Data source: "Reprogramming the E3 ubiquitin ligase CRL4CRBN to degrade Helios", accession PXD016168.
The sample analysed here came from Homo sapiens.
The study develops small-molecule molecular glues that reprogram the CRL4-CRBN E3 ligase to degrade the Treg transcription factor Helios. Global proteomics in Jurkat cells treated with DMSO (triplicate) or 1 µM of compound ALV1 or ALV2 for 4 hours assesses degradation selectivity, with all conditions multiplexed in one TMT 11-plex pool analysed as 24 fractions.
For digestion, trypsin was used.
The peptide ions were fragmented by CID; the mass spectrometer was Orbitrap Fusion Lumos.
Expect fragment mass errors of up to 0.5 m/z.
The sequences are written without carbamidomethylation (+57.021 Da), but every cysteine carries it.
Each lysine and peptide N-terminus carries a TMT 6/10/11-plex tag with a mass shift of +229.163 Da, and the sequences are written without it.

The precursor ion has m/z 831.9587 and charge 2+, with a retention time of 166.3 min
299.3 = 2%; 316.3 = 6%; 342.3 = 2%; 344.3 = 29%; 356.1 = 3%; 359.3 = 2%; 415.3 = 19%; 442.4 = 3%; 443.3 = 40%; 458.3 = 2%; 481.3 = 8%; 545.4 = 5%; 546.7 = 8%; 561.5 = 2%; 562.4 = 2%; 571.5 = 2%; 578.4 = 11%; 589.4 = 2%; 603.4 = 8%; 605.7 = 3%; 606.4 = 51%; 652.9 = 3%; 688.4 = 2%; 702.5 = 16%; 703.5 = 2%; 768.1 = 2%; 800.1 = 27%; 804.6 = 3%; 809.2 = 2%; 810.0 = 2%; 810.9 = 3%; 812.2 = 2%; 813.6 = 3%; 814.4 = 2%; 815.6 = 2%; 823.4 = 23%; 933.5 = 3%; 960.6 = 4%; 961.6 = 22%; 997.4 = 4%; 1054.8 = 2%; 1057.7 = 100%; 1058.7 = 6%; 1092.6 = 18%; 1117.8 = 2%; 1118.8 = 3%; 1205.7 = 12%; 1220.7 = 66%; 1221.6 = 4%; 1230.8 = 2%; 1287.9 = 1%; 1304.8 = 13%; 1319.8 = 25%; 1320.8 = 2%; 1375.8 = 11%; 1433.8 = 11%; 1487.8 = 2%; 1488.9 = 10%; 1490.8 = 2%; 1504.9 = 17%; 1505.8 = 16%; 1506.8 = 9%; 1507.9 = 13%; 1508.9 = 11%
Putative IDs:
  NVYPEEMIVALR (near certain, 99%)
PTMs: only the fixed ones; Formula: C72[13C]4H124N17[15N]O21S; Backbone bonds with an ion: 10 of 11; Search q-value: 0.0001; From protein: Regulation of nuclear pre-mRNA domain-containing protein 2 (RPRD2, Q5VT52); Protein's organism: Homo sapiens
Assigned peaks:
316.3,a1
344.3,b1
359.3,y3
415.3,a2
443.3,b2
458.3,y4
571.5,y5
578.4,a3
589.4,b3-NH3
606.4,b3
702.5,y6
703.5,b4
804.6,a5
813.6,y7-H2O
823.4,precursor-H2O(2+)
933.5,a6
960.6,y8
961.6,b6
1057.7,y9
1058.7,y9 iso1
1092.6,b7
1205.7,b8
1220.7,y10
1221.6,y10 iso1
1304.8,b9
1319.8,y11
1320.8,y11 iso1
1375.8,b10
1488.9,b11